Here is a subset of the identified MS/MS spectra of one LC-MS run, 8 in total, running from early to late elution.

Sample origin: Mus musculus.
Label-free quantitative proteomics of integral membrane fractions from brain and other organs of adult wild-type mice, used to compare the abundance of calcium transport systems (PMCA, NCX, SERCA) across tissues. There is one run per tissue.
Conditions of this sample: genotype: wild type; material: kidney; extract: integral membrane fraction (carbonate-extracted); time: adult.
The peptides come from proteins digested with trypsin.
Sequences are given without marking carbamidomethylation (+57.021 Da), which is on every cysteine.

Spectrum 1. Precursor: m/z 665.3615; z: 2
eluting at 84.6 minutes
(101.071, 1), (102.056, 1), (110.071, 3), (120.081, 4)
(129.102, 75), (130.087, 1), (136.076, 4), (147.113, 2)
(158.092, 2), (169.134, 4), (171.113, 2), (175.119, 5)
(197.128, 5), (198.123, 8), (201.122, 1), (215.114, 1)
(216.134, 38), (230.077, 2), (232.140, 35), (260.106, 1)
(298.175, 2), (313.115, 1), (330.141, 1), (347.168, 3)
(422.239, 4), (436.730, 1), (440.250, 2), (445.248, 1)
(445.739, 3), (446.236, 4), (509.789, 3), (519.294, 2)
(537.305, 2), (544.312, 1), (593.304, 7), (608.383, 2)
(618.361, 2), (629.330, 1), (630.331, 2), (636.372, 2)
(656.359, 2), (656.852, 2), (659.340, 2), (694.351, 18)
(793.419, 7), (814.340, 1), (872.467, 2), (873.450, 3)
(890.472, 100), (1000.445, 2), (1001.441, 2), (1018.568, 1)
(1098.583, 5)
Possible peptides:
#1 (pyro)-QLSKPVTFVDGR: 99%
Explained peaks: 175.119 [y_1] | 232.140 [y_2] | 347.168 [y_3] | 446.236 [y_4] | 593.304 [y_5] | 694.351 [y_6] | 793.419 [y_7] | 890.472 [y_8] | 445.739 [y_8^2+] | 1018.568 [y_9] | 509.789 [y_9^2+] | 440.250 [b_4] | 537.305 [b_5] | 636.372 [b_6] | 1098.583 [b_10] | 158.092 [y_1-NH3] | 215.114 [y_2-NH3] | 330.141 [y_3-NH3] | 872.467 [y_8-H2O] | 873.450 [y_8-NH3] | 436.730 [y_8-H2O^2+] | 422.239 [b_4-H2O] | 519.294 [b_5-H2O] | 618.361 [b_6-H2O] | 197.128 [a_2] | 656.359 [precursor-H2O^2+] | 656.852 [precursor-NH3^2+] | 198.123 [SK-H2O internal] | 201.122 [LS internal] | 216.134 [SK internal] | 298.175 [PVT internal] | 445.248 [PVTF internal] | 544.312 [PVTFV internal] | 659.340 [PVTFVD internal] | 101.071 [immonium Q] | 120.081 [immonium F]

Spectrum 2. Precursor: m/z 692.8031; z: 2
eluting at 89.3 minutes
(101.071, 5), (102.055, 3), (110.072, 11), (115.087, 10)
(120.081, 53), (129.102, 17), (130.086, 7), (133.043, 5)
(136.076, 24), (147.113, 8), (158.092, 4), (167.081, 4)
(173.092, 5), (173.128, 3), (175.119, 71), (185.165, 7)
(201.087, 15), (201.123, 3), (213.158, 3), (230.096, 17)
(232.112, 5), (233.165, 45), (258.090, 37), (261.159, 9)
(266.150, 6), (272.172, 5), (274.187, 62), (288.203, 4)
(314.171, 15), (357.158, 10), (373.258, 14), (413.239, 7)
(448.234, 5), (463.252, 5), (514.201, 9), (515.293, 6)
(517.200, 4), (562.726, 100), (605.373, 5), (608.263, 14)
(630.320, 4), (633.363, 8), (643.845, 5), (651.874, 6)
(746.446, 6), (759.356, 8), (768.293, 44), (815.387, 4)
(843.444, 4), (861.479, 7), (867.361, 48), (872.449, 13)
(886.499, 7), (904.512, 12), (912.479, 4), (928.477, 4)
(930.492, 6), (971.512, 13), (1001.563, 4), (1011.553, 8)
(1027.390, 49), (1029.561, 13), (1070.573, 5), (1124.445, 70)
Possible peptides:
#1 FLPCVCCCLR: 99%
Explained peaks: 175.119 [y_1] | 288.203 [y_2] | 448.234 [y_3] | 608.263 [y_4] | 768.293 [y_5] | 867.361 [y_6] | 1027.390 [y_7] | 514.201 [y_7^2+] | 1124.445 [y_8] | 562.726 [y_8^2+] | 261.159 [b_2] | 158.092 [y_1-NH3] | 233.165 [a_2] | 230.096 [PC-CO internal] | 258.090 [PC internal] | 357.158 [PCV internal] | 120.081 [immonium F] | 133.043 [immonium C(cam)]
Apparently also in the isolation window: AELVVIEDAATPR/2 at m/z 692.38, with 201.087 [b_2] | 272.172 [y_2] | 314.171 [b_3] | 413.239 [b_4] | 515.293 [y_5] | 630.320 [y_6] | 872.449 [y_8] | 971.512 [y_9]

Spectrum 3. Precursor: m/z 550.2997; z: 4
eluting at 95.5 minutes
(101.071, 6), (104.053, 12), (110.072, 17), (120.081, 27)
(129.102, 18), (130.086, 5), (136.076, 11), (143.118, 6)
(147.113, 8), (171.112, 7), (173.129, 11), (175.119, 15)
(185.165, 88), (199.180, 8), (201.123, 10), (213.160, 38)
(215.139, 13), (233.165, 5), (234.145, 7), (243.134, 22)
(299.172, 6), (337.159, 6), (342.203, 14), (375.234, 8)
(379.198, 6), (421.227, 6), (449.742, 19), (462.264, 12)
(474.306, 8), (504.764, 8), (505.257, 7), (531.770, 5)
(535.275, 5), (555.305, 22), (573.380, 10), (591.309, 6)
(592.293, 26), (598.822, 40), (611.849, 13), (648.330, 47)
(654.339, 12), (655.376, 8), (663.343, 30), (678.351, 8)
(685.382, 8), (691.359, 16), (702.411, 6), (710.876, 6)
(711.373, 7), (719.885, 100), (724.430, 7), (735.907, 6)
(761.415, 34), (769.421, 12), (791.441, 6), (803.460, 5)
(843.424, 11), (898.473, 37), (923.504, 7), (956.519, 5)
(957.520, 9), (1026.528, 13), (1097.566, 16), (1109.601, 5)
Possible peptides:
#1 IGQQLGMTFISVGHRPSLEK: 90%
Explained peaks: 147.113 [y_1] | 923.504 [y_8] | 1109.601 [y_10] | 555.305 [y_10^2+] | 611.849 [y_11^2+] | 685.382 [y_12^2+] | 735.907 [y_13^2+] | 171.112 [b_2] | 299.172 [b_3] | 1026.528 [b_19^2+] | 129.102 [y_1-H2O] | 130.086 [y_1-NH3] | 143.118 [a_2] | 101.071 [immonium Q] | 104.053 [immonium M] | 110.072 [immonium H] | 120.081 [immonium F]
Apparently also in the isolation window: LVLEVAQHLGESTVR/3 at m/z 550.98, with 175.119 [y_1] | 213.160 [b_2] | 375.234 [y_3] | 462.264 [y_4] | 591.309 [y_5] | 648.330 [y_6] | 761.415 [y_7] | 898.473 [y_8] | 1097.566 [y_10]

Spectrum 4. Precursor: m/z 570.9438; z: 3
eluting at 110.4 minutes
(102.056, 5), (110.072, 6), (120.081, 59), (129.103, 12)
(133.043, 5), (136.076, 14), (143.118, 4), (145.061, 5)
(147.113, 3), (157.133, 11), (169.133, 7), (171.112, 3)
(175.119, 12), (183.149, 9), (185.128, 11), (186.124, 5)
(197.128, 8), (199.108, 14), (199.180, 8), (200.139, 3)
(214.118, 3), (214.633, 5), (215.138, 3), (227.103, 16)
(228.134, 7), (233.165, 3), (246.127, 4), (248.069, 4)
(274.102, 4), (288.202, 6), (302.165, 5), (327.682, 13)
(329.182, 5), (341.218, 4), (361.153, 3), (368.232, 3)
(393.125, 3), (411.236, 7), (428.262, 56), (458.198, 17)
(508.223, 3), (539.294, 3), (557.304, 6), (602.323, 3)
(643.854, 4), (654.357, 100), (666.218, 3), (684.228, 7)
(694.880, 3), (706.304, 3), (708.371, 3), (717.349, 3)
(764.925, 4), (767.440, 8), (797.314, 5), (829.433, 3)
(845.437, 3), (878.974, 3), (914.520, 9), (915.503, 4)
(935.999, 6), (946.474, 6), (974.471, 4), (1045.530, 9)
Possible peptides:
#1 SGEYSCIFLPEPVGR: 99%
Explained peaks: 175.119 [y_1] | 428.262 [y_4] | 214.633 [y_4^2+] | 557.304 [y_5] | 654.357 [y_6] | 327.682 [y_6^2+] | 767.440 [y_7] | 145.061 [b_2] | 274.102 [b_3] | 684.228 [b_6] | 797.314 [b_7] | 411.236 [y_4-NH3] | 539.294 [y_5-H2O] | 666.218 [b_6-H2O] | 169.133 [PV-CO internal] | 197.128 [PV internal] | 199.108 [PE-CO internal] | 227.103 [PE internal] | 248.069 [SC internal] | 361.153 [SCI internal] | 508.223 [SCIF internal] | 102.056 [immonium E] | 120.081 [immonium F] | 133.043 [immonium C(cam)] | 136.076 [immonium Y]

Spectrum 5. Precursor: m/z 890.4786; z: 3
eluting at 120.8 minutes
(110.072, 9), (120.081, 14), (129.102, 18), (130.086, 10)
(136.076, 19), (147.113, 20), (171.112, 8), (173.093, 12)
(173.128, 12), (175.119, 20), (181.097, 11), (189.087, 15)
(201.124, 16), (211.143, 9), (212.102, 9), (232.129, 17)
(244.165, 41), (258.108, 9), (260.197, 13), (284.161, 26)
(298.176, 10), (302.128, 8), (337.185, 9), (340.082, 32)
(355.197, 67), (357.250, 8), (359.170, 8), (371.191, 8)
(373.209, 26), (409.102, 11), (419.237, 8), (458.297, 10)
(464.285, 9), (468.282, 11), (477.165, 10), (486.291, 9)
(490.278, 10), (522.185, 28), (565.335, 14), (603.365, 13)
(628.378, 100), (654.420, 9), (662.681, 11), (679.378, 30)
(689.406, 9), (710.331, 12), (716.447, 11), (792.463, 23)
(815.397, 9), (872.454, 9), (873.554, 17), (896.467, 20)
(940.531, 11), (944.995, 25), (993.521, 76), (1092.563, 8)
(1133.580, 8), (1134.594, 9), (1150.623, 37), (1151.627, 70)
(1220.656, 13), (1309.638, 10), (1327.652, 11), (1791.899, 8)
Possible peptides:
#1 SLTALPTPPPPVHLDYNSDSPLLPK: 90%
Explained peaks: 147.113 [y_1] | 244.165 [y_2] | 357.250 [y_3] | 654.420 [y_6] | 1133.580 [y_10] | 896.467 [y_16^2+] | 944.995 [y_17^2+] | 993.521 [y_18^2+] | 1092.563 [y_20^2+] | 201.124 [b_2] | 373.209 [b_4] | 486.291 [b_5] | 129.102 [y_1-H2O] | 130.086 [y_1-NH3] | 284.161 [b_3-H2O] | 355.197 [b_4-H2O] | 468.282 [b_5-H2O] | 565.335 [b_6-H2O] | 173.128 [a_2] | 458.297 [a_5] | 298.176 [SPL internal] | 110.072 [immonium H] | 136.076 [immonium Y] | 1134.594 [y_10 M+1]

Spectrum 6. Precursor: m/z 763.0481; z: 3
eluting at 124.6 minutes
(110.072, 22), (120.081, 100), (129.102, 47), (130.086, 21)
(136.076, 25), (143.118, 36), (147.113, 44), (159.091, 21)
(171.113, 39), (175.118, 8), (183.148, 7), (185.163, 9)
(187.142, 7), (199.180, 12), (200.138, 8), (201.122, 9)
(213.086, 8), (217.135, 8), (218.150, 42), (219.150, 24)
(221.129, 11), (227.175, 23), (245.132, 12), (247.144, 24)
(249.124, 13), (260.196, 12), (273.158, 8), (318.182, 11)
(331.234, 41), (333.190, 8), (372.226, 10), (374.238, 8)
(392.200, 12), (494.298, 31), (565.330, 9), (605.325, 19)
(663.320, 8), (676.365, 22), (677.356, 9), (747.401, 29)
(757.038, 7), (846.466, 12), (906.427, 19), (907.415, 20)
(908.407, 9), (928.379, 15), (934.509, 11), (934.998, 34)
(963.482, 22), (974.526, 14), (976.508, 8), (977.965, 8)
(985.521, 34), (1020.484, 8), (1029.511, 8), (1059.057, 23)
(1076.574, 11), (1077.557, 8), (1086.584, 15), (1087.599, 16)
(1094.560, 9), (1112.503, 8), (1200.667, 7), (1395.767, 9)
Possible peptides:
#1 (pyro)-QGCKNEEVLAVLGHELGHWK: 90%
Explained peaks: 147.113 [y_1] | 333.190 [y_2] | 963.482 [y_8] | 1076.574 [y_9] | 928.379 [b_8] | 1112.503 [b_10] | 977.965 [b_18^2+] | 129.102 [y_1-H2O] | 130.086 [y_1-NH3] | 757.038 [precursor-H2O^3+] | 110.072 [immonium H] | 159.091 [immonium W]
Apparently also in the isolation window: VAFTGSTEVGHLIQVAAGSSNLK/3 at m/z 762.74, with 171.113 [b_2] | 260.196 [y_2] | 318.182 [b_3] | 374.238 [y_3] | 605.325 [y_6] | 676.365 [y_7] | 747.401 [y_8] | 846.466 [y_9] | 974.526 [y_10]

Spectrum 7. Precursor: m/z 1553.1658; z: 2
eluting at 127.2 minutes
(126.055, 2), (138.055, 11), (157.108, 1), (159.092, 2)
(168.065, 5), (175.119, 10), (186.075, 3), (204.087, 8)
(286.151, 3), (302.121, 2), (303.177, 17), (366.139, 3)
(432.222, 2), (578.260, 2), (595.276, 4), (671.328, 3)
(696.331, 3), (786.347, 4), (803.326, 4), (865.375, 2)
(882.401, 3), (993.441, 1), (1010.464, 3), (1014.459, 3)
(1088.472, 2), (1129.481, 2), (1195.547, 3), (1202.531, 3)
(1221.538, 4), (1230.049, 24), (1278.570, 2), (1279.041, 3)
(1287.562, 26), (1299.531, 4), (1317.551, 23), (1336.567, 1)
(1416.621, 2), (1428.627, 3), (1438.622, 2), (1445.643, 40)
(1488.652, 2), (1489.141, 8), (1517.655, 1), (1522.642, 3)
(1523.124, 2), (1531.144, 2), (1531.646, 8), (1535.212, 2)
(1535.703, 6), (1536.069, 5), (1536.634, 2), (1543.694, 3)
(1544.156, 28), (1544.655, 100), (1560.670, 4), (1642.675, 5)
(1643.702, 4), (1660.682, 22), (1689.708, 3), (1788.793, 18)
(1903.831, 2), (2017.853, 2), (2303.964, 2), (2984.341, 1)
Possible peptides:
#1 ETWDDRWVNDVEDSYGQQWTYEQR: 99%
Explained peaks: 175.119 [y_1] | 303.177 [y_2] | 432.222 [y_3] | 595.276 [y_4] | 696.331 [y_5] | 882.401 [y_6] | 1010.464 [y_7] | 1195.547 [y_9] | 1445.643 [y_11] | 1560.670 [y_12] | 1689.708 [y_13] | 1788.793 [y_14] | 1903.831 [y_15] | 2017.853 [y_16] | 1230.049 [y_19^2+] | 1287.562 [y_20^2+] | 1488.652 [y_23^2+] | 803.326 [b_6] | 1088.472 [b_8] | 1202.531 [b_9] | 1317.551 [b_10] | 1416.621 [b_11] | 1660.682 [b_13] | 157.108 [y_1-H2O] | 286.151 [y_2-NH3] | 578.260 [y_4-NH3] | 865.375 [y_6-NH3] | 993.441 [y_7-NH3] | 1428.627 [y_11-NH3] | 1221.538 [y_19-NH3^2+] | 1278.570 [y_20-H2O^2+] | 1279.041 [y_20-NH3^2+] | 1336.567 [y_21-NH3^2+] | 1299.531 [b_10-H2O] | 1642.675 [b_13-H2O] | 1544.156 [precursor-H2O^2+] | 1544.655 [precursor-NH3^2+] | 159.092 [immonium W]

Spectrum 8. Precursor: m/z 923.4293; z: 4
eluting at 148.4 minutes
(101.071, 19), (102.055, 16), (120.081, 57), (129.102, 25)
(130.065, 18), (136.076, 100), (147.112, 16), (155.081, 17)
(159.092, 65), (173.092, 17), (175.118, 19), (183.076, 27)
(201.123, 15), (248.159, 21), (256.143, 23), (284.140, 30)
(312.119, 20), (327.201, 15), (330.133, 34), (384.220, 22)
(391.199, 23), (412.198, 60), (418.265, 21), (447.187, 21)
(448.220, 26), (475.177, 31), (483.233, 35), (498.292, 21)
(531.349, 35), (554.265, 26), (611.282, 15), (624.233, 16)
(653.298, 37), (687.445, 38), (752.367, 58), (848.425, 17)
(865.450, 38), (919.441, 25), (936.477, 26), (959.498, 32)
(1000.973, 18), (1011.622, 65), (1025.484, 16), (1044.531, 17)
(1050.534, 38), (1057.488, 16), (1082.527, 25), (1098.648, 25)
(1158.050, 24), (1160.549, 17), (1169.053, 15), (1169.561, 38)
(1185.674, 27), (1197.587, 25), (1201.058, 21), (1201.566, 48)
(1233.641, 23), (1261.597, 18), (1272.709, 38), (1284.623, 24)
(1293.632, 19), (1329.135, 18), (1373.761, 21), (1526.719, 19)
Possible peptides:
#1 EAEYMPWQAALSSLNYFTLMFDRSEVYGPM(ox)K: 90%
Explained peaks: 147.112 [y_1] | 391.199 [y_3] | 448.220 [y_4] | 611.282 [y_5] | 1082.527 [y_9] | 1057.488 [y_17^2+] | 1201.058 [y_20^2+] | 624.233 [b_5] | 129.102 [y_1-H2O] | 327.201 [y_3-CH4SO] | 384.220 [y_4-CH4SO] | 1025.484 [y_17-CH4SO^2+] | 1169.053 [y_20-CH4SO^2+] | 183.076 [b_2-H2O] | 312.119 [b_3-H2O] | 475.177 [b_4-H2O] | 102.055 [a_1] | 173.092 [a_2] | 412.198 [PWQ internal] | 483.233 [PWQA internal] | 101.071 [immonium Q] | 120.081 [immonium F] | 136.076 [immonium Y] | 159.092 [immonium W] | 1169.561 [y_20-CH4SO^2+ M+1] | 1201.566 [y_20^2+ M+1]
Apparently also in the isolation window: TPTVVFWQWVNQSFNAIVNYSNR/3 at m/z 924.13, with 175.118 [y_1] | 498.292 [b_5] | 653.298 [y_5] | 752.367 [y_6] | 865.450 [y_7] | 959.498 [b_8] | 1050.534 [y_9] | 1284.623 [y_11] | 1526.719 [y_13]